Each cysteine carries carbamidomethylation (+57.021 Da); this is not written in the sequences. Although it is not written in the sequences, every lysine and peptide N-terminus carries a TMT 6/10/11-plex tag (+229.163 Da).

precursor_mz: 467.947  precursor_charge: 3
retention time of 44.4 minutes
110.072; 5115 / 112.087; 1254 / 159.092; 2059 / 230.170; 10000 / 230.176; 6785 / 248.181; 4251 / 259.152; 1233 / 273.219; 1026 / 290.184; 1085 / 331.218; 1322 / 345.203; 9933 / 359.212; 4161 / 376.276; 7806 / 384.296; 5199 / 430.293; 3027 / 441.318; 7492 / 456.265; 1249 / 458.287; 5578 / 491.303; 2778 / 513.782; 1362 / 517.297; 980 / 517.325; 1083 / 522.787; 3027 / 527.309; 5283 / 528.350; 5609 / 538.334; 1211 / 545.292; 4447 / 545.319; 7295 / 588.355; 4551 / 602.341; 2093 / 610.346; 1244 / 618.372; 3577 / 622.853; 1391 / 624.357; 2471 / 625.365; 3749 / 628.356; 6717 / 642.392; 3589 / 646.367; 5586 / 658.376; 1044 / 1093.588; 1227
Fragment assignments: 230.170 is intact tag, 376.276 is y1+, 588.355 is y3+, 545.292 is b2+, 359.212 is b1+, 491.303 is y2+, 159.092 is Imm-W, 513.782 is b6++, 331.218 is a1+, 112.087 is Imm-R-NH3, 456.265 is b5++, 658.376 is b3+, 517.297 is a2+
Matches:
- EWIRPDK - near certain
Elemental formula: C59[13C]8H106N14[15N]2O16; Calculated monoisotopic mass: 1400.8182 Da; Explained intensity: 29%; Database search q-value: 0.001; Protein's organism: Homo sapiens; Residues the ladder does not order: none

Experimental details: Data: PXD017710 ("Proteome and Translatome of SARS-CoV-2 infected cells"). Source organism: Homo sapiens. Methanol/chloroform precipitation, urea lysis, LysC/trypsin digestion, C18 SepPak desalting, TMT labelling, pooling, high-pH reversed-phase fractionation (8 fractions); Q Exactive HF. Conditions of this sample: run type: fraction series; material: cells; fraction: 5. The protein sample was treated with trypsin for digestion. Data were collected with HCD fragmentation on Q Exactive HF.